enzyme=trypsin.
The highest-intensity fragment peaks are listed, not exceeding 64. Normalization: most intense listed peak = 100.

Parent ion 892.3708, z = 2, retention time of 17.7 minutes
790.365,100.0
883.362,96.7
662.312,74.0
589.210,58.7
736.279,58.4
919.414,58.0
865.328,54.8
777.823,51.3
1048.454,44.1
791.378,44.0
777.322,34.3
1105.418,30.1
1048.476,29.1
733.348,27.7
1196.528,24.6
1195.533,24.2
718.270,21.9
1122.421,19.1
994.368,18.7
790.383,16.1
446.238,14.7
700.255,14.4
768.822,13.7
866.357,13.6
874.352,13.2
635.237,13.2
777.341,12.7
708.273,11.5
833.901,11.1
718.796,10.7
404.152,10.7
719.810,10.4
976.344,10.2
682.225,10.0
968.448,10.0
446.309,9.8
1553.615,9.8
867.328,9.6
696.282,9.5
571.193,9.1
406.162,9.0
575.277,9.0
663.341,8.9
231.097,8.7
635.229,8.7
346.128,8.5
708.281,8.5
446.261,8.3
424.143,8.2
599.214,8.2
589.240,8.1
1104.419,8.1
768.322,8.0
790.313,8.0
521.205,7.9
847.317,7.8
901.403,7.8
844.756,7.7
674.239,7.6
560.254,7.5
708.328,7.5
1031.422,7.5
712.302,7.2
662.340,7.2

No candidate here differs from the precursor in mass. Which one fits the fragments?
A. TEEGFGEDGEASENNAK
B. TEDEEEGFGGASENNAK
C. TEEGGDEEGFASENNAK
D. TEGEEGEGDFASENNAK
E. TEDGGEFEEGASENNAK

Candidate E: TEDGGEFEEGASENNAK. The b and y ions that match come to 10 for A, 12 for B, 10 for C, 8 for D and 18 for E.

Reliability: 99%
Matched peaks:
231.097: b2
346.128: b3
406.162: EFE internal
446.238: y4
571.193: b6-H2O
575.277: y5
589.210: b6
662.312: y6
708.281: a7
718.270: b7-H2O
719.810: y14^2
733.348: y7
736.279: b7
768.322: y15-H2O^2
768.822: y15-H2O^2+i
777.322: y15^2
777.823: y15^2+i
790.365: y8
847.317: b8-H2O
865.328: b8
883.362: parent-H2O^2
901.403: y9-H2O
919.414: y9
976.344: b9-H2O
994.368: b9
1031.422: y10-NH3
1048.454: y10
1104.419: b11-H2O
1122.421: b11
1195.533: y11
1196.528: y11+i
1553.615: y15